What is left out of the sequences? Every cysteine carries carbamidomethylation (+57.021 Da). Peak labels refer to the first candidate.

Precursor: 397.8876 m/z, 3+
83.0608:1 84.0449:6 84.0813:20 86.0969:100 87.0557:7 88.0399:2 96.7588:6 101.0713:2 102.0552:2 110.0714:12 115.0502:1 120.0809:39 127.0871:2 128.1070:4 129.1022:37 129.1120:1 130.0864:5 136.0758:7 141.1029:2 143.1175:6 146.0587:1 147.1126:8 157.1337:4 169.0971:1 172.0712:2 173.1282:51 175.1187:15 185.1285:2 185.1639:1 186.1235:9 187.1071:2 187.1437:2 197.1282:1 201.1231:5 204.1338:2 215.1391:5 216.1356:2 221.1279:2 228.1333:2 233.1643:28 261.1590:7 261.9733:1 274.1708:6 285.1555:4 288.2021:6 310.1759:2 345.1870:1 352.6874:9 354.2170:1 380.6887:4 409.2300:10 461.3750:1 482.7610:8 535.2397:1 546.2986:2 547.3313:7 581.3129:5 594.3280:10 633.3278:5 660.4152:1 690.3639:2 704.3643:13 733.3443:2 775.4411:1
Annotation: {"y1 +R": 175.1187, "y4 +NKE": 546.2986, "y5 +S": 633.3278, "y6 +A": 704.3643, "y6^2+": 352.6874, "y7^2+ +I": 409.2300, "y8^2+ +F": 482.7610, "b2 +GG": 115.0502, "b3 +L": 228.1333, "a2": 87.0557, "int IA-28": 157.1337, "int IA": 185.1285, "int LF-28": 233.1643, "int LF": 261.1590, "imm(E-18)": 84.0449, "imm(K-17)": 84.0813, "imm(L/I)": 86.0969, "imm(E)": 102.0552, "imm(F)": 120.0809, "imm(R)": 129.1120}
Matches: {"GGLFIASNKER": "very high, 99%"}
PTMs: none
Molecular formula: C52H86N16O16
Intensity explained: 54%
Bond coverage: 7 of 10
Protein match: Sarcosine dehydrogenase, mitochondrial (TRIADDRAFT_53512, B3RPF1)

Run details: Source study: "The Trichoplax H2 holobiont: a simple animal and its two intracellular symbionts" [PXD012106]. The sample was sourced from Trichoplax sp. H2. Sample conditions: material: whole animals. Protease: trypsin. Acquisition: HCD on Q Exactive.